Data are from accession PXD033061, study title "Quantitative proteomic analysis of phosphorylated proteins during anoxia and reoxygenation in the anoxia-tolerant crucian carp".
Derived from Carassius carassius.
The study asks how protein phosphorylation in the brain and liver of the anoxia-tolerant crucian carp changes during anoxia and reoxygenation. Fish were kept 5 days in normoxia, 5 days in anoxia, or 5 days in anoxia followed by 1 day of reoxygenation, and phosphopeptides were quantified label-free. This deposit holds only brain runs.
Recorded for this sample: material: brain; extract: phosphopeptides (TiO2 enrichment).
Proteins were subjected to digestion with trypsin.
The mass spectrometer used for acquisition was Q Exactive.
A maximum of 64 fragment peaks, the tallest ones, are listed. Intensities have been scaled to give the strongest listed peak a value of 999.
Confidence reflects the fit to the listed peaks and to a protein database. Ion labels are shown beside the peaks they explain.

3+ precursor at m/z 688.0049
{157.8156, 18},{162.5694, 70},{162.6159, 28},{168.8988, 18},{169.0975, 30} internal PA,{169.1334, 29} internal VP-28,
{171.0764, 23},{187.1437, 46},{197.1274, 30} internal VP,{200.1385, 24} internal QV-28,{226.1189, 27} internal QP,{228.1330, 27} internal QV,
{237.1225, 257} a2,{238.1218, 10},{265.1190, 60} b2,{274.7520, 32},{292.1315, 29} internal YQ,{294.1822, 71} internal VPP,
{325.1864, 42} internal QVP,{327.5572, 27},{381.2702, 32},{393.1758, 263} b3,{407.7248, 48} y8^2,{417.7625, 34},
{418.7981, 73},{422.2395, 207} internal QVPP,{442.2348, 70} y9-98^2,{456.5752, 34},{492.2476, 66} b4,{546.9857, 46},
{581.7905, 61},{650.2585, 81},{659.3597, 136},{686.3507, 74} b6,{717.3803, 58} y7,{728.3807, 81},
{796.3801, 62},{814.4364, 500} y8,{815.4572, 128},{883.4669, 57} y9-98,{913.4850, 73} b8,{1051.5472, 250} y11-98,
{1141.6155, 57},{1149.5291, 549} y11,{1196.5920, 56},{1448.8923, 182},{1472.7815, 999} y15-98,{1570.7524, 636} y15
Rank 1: TYQVPPVQPAS(ph)PGSQNALK
Confidence: fairly confident, 90%
Next best: none close
Modified residues: phosphorylation on S11
Molecular formula: C88H141N24O31P
Monoisotopic mass: 2060.9932 Da
Observed mass: 2060.993 Da
Residues the ladder does not order: T1-Y2, V7-Q8, P9-S11, G13-K19